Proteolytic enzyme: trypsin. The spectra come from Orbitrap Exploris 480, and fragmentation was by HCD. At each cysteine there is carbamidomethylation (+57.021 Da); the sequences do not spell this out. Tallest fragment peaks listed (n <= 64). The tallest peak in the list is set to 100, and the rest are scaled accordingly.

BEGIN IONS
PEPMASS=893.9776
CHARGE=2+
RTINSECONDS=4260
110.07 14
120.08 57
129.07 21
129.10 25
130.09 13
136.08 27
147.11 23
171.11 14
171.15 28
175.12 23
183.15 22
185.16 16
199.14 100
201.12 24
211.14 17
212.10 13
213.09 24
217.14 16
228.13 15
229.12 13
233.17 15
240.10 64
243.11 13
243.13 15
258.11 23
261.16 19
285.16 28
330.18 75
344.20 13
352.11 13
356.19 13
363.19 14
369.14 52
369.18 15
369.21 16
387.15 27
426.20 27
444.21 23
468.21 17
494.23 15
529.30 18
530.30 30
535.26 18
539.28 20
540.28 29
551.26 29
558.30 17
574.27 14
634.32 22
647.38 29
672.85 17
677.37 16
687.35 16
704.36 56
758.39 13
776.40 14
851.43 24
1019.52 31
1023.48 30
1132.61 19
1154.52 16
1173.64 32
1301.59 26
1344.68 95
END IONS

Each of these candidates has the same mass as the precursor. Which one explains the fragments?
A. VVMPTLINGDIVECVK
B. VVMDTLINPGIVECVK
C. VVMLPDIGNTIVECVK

Answer: C
Looking at matched b and y ions, we get 5 for A, 5 for B and 9 for C.

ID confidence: near certain
Fragment annotation: y1-H2O (129.10), y1-NH3 (130.09), y1 (147.11), a2 (171.15), b2 (199.14), b3 (330.18), int VML (344.20), y4 (535.26), y5 (634.32), y12++ (672.85), y9 (1019.52), y10 (1132.61), y12 (1344.68)
Looks chimeric with: EQEVFMGDFPLMTDK, 2+, precursor 893.90. Ions: b2 (258.11), y3 (363.19), b3 (387.15), y4 (494.23), y6 (704.36), y7 (851.43), y9 (1023.48), y10 (1154.52), y11 (1301.59)